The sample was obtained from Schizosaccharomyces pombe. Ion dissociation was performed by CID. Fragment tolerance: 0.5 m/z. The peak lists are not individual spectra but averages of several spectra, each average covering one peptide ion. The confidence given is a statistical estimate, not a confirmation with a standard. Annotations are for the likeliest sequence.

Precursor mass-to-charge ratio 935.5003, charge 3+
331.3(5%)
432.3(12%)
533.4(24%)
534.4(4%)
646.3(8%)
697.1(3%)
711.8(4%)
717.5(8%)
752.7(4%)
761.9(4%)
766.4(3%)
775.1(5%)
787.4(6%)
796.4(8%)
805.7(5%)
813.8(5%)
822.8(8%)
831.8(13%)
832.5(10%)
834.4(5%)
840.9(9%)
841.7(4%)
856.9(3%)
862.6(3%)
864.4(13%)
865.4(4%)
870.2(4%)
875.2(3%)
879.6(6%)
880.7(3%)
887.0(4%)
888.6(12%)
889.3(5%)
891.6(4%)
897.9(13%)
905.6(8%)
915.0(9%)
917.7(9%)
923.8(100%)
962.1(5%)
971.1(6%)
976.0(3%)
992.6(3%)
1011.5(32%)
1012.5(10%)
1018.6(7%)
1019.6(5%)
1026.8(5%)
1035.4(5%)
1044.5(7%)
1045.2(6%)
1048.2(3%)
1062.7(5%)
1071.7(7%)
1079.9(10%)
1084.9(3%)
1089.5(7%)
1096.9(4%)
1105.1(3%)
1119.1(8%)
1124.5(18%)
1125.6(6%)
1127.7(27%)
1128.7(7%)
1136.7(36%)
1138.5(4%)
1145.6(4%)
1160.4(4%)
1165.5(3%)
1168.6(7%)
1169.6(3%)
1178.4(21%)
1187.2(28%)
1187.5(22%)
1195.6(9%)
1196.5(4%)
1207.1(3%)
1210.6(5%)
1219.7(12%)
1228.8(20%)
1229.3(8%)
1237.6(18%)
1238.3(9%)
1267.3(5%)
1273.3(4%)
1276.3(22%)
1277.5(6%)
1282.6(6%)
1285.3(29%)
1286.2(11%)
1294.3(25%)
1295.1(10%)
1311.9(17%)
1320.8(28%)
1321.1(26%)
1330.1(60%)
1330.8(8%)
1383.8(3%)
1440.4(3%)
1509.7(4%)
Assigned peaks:
1330.1,b28(2+)
1136.7,b24(2+)
1011.5,y9
1285.3,b27-H2O(2+)
1320.8,b28-H2O(2+)
1187.2,b25(2+)
1127.7,b24-H2O(2+)
1294.3,b27(2+)
533.4,y5
1228.8,b26-H2O(2+)
1124.5,y10
1237.6,b26(2+)
831.8,b19-H2O(2+)
897.9,b20(2+) or y28(3+)
864.4,y8
432.3,y4
888.6,b20-H2O(2+)
1079.9,b23(2+)
1012.5,y9+i
1195.6,y11
840.9,b19(2+)
646.3,y6
796.4,b18-H2O(2+)
717.5,y7
905.6,b10
1018.6,b11
1044.5,b22(2+)
1089.5,b12
1125.6,y10+i
1282.6,y12
971.1,b21(2+)
834.4,b9
331.3,y3
1019.6,b11+i
865.4,y8+i
1196.5,y11+i
761.9,b17(2+)
534.4,y5+i
1383.8,y13
Assignment: IAALEHGAAAIATSSGTSALFM[Oxidation]ALTTLAK
P(correct): 99%
Modified residues: oxidation on M22
Molecular formula: C123H206N32O40S
Calculated mass: 2803.4790 Da
Matched intensity: 52%
Protein: Homocysteine synthase (met17, O13326)
Location: 72-100
Residues the ladder does not order: I1-A9, T13-G16